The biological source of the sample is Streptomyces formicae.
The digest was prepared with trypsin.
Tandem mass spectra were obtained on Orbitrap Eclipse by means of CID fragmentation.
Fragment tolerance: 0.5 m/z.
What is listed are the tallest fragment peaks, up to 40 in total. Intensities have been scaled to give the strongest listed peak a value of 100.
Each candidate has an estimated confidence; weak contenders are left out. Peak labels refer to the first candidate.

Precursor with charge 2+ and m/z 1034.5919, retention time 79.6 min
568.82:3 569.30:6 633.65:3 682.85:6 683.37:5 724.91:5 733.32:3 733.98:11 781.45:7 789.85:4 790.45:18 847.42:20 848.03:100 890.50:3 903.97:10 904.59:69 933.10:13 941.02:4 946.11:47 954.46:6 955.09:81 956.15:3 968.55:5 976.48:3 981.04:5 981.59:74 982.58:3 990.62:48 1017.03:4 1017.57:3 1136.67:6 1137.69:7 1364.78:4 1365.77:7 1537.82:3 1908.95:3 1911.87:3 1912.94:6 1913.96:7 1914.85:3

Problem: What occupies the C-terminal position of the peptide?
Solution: Alanine (A).

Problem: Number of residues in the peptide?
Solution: Its length is 14 residues.

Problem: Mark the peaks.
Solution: b9 2+ = 790.45, b10 2+ = 847.42, b11 2+ = 903.97, b5 = 1136.67, b7 = 1364.78

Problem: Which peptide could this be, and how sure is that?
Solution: (tmtpro)-NLGK(tmtpro)DEVTLDLTAA [99%]